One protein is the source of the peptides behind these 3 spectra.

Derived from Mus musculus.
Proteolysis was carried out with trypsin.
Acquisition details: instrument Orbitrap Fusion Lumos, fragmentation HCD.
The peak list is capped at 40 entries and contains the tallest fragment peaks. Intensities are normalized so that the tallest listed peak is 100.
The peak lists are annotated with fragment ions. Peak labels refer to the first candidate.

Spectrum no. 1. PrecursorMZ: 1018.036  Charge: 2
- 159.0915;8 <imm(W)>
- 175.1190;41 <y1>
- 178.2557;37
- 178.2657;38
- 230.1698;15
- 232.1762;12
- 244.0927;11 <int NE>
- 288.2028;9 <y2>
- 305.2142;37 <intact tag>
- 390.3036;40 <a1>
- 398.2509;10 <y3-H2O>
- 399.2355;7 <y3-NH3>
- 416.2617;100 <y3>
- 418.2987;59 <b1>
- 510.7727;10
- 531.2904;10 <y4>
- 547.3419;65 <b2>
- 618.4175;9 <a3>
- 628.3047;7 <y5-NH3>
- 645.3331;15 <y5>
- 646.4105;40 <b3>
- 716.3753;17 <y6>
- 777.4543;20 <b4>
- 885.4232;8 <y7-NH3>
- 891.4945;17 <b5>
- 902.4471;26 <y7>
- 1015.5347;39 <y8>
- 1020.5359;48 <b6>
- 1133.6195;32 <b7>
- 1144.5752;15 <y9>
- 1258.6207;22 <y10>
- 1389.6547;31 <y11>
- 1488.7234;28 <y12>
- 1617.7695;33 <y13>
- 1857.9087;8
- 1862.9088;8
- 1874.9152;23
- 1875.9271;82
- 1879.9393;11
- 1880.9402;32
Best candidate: [TMTpro]-IEVMNEIWANDQIR 0.99

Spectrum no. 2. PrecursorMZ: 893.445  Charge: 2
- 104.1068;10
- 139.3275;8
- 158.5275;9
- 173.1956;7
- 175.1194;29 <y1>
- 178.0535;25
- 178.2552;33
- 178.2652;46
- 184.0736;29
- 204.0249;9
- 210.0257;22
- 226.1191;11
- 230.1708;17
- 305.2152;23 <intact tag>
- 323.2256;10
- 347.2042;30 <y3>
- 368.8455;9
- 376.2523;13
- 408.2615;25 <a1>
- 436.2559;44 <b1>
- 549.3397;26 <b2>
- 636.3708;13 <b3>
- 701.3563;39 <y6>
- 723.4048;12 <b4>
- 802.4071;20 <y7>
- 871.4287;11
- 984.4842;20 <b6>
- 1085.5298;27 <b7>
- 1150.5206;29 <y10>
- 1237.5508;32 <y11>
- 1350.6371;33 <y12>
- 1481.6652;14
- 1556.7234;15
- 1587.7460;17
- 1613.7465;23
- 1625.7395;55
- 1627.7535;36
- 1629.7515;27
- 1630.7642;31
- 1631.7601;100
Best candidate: [TMTpro]-MLSSC[Carbamidomethyl]TTPQEATR 0.99

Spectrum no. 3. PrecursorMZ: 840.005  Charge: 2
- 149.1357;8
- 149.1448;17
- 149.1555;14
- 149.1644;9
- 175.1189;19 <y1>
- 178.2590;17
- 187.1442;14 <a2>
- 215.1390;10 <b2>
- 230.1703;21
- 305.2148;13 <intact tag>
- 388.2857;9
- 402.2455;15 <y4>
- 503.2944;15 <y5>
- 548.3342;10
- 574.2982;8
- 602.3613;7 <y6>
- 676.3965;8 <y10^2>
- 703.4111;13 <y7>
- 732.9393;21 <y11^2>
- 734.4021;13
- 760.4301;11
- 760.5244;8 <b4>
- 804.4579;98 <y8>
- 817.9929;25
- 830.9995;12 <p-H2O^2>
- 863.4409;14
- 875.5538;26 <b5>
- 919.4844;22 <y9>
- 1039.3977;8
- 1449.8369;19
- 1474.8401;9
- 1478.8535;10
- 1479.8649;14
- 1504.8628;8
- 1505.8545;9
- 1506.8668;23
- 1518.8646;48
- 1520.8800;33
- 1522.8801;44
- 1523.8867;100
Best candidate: TLLK[TMTpro]DTTVTGLGR 0.99

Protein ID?
Trifunctional enzyme subunit alpha, mitochondrial (Hadha, Q8BMS1).

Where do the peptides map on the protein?
IEVMNEIWANDQIR (73-86), MLSSCTTPQEATR (106-118), TLLKDTTVTGLGR (387-399).

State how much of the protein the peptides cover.
They cover 40 of 763 residues (5%).